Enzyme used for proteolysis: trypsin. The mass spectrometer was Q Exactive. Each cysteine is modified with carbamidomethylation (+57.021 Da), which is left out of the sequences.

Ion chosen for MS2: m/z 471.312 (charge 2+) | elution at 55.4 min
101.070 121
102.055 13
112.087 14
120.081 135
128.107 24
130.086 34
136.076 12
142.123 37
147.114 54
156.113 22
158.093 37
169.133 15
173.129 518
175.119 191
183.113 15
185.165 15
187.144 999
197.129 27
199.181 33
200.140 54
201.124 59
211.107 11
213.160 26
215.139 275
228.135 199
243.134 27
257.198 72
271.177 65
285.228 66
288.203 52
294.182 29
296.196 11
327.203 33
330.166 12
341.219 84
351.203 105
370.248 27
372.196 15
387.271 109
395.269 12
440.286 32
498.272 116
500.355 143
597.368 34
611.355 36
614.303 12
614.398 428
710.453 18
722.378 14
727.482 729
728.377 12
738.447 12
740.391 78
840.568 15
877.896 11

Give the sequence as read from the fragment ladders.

Charge 2+ and m/z 471.312 put the neutral mass of the precursor at 940.609 Da.

y fragments, read from the C-terminus, starting with one water and one proton (19.018):
y1 175.119: +156.101 = R
y2 288.203: +113.084 = L/I
y3 387.271: +99.068 = V
y4 500.355: +113.084 = L/I
y5 614.398: +114.043 = N
y6 727.482: +113.084 = L/I
y7 840.568: +113.086 = L/I
Mass difference, last y ion to MH+: 101.05 = T

Peptide match TLLNIVLR; calc. mass 940.607 Da. The steps do not tell L from I, so the letters chosen there are not shown by the ladders.

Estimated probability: 99%
Fragment matches: 112.087 imm R-NH3 | 158.093 y1-NH3 | 175.119 y1 | 185.165 internal-IV-CO | 187.144 a2 | 197.129 b2-H2O | 200.140 internal-LN-CO | 213.160 internal-IV | 215.139 b2 | 228.135 internal-LN | 271.177 y2-NH3 | 288.203 y2 | 327.203 internal-NIV | 341.219 internal-LLN | 370.248 y3-NH3 | 387.271 y3 | 440.286 internal-LNIV | 500.355 y4 | 597.368 y5-NH3 | 614.398 y5 | 710.453 y6-NH3 | 727.482 y6 | 840.568 y7
Probably co-isolated: SLEIFGFK (2+), giving 147.114 y1 | 201.124 b2 | 294.182 y2 | 330.166 b3 | 351.203 y3 | 498.272 y4 | 611.355 y5